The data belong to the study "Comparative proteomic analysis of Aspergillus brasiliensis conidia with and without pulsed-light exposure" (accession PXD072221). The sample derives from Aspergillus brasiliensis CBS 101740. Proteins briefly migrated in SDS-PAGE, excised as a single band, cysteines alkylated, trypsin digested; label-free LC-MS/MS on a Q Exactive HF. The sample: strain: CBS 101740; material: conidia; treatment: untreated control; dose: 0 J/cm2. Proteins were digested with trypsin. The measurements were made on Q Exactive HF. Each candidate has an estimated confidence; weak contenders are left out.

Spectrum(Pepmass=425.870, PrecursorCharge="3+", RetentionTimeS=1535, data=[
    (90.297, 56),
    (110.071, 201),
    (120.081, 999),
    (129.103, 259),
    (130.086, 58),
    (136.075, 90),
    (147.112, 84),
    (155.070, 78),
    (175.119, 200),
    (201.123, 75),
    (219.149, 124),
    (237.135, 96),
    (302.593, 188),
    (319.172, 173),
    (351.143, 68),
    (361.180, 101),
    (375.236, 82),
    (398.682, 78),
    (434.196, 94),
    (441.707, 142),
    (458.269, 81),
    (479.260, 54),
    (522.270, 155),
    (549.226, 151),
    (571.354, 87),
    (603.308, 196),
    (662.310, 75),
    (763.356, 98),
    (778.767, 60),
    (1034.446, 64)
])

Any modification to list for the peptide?
The answer is no.

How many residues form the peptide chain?
Length: 11 residues.

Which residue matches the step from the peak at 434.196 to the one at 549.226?
The distance between the peaks is 115.030, which fits the residue mass of aspartate (D), 115.027.

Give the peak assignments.
y1 +R at 175.119 | y3 +GS at 319.172 | y4 +D at 434.196 | y5 +D at 549.226 | y6 +I at 662.310 | y7 +T at 763.356 | y8-H2O^2+ at 441.707 | internal-VH at 237.135 | imm H at 110.071 | imm F at 120.081

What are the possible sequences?
FEVHTIDDGSR
How sure: confident, 99%